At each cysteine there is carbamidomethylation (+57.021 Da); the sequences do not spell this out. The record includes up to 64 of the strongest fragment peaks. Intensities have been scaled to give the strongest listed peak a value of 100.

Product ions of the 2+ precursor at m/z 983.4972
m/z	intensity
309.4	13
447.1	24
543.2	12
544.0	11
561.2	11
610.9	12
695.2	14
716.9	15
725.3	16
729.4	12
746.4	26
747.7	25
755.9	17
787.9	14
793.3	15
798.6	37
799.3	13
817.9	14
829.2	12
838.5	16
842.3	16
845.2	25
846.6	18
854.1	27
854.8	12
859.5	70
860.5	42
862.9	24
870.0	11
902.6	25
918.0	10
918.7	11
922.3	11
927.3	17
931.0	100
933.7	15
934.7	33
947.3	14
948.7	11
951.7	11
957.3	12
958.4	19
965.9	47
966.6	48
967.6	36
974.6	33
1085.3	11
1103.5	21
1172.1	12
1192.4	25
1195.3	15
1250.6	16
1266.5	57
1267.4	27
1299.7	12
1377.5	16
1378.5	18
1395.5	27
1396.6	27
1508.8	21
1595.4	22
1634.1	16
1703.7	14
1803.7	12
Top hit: LQESIEYEDLGKNNSVK, confident, 99%
Modifications: none
Molecular formula: C84H136N22O32
Calculated mass: 1964.9691 Da
Matched intensity: 34%
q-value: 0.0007
From protein: General transcription factor IIH subunit 1 (GTF2H1, P32780)
Protein's organism: Homo sapiens
Measured neutral mass: 1964.980 Da
Residues the ladder does not order: L1-Q2, E8-D9, G11-K12, N14-K17
What each peak is:
447.1: y4+
561.2: y5+
746.4: y7+
859.5: y8+
1103.5: y10+
1266.5: y11+
1395.5: y12+
1508.8: y13+
798.6: y14++
862.9: y15++
729.4: y7-NH3+
842.3: y8-NH3+
1378.5: y12-NH3+
1703.7: b15-NH3+
860.5: y8+ 13C
1267.4: y11+ 13C
1396.6: y12+ 13C

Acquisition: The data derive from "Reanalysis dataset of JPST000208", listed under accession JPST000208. Organism of origin: Homo sapiens. Digested with trypsin. Instrument | LTQ Orbitrap Velos. The fragment scans are low resolution (about ±0.5 m/z).